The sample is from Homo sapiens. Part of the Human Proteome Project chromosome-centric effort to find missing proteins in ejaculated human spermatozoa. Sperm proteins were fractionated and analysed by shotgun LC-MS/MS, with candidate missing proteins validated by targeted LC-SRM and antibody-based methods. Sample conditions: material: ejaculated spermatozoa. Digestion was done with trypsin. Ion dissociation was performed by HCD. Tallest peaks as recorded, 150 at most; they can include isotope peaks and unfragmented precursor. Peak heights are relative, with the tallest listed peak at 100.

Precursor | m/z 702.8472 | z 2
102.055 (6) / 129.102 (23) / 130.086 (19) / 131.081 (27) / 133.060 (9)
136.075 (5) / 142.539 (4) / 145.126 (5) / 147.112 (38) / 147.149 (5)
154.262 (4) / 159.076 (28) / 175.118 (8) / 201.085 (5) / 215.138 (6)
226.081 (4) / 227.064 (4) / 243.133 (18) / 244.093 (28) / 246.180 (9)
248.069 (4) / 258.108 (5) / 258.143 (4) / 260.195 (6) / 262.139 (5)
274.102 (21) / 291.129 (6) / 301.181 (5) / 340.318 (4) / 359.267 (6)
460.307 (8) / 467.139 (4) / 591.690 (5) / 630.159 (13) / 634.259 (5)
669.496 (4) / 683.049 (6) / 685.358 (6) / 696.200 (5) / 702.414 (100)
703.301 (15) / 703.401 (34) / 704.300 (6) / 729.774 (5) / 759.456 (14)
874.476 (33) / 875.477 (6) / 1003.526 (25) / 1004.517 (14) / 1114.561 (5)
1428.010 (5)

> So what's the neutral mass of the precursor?
Result 1403.680 Da; calc: (m/z − 1.00728) × 2.

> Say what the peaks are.
  147.112 y1 +K
  246.180 y2 +V
  359.267 y3 +L
  460.307 y4 +T
  759.456 y7 +GEI
  874.476 y8 +N(+0.98)
  1003.526 y9 +E
  159.076 b2 +SA
  274.102 b3 +D
  129.102 y1-H2O
  130.086 y1-NH3
  1114.561 y10-NH3
  131.081 a2
  215.138 int IT
  243.133 int EI
  244.093 int DQ
  258.108 int QE
  102.055 immonium E
  875.477 y8 iso1

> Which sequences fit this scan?
SADQEN(+0.98)GEITLVK [0.99]